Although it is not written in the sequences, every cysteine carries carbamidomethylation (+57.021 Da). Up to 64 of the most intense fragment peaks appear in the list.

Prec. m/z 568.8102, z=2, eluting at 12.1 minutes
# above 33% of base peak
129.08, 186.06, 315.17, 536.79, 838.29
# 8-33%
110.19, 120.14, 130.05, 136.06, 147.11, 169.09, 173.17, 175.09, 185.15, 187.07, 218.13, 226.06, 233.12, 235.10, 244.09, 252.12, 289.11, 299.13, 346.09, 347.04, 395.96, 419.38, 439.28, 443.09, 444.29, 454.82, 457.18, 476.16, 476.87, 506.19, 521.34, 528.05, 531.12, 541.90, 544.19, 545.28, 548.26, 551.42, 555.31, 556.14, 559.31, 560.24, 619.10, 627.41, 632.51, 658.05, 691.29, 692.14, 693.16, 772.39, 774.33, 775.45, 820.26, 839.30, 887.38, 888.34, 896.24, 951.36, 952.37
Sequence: GQLFM[+15.9949]TKPAK
Probability: 99%
Mods: oxidation on M5
Mass error: -0.1 ppm
Explained intensity: 45%
Order not shown by the fragments: G1-Q2
Interpreted peaks: 120.14 = immonium F, 129.08 = y1-18, 147.11 = y1, 169.09 = b2-17, 186.06 = b2, 218.13 = y2, 299.13 = b3, 315.17 = y3, 346.09 = y6^2, 443.09 = y4, 544.19 = y5, 691.29 = y6, 692.14 = y6 13C, 838.29 = y7, 839.30 = y7 13C, 951.36 = y8, 952.37 = y8 13C

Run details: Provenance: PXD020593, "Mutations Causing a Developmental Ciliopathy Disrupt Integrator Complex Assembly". The study's record names Drosophila melanogaster and Homo sapiens. The study identifies INTS13 germline variants in families with an oral-facial-digital ciliopathy and tests how they affect Integrator complex assembly. These runs are affinity pull-downs from nuclear extracts of S2 cells expressing tagged wild-type INTS13, the two patient-derived INTS13 variants, or INTS15, compared with control pull-downs, to identify co-purifying Integrator subunits. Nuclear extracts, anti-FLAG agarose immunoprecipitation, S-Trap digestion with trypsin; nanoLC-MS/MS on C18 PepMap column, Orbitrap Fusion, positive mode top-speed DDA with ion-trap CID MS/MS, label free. The sample: strain: S2. The peptides result from digestion with trypsin. Run on Orbitrap Fusion. Fragment tolerance: 0.5 m/z.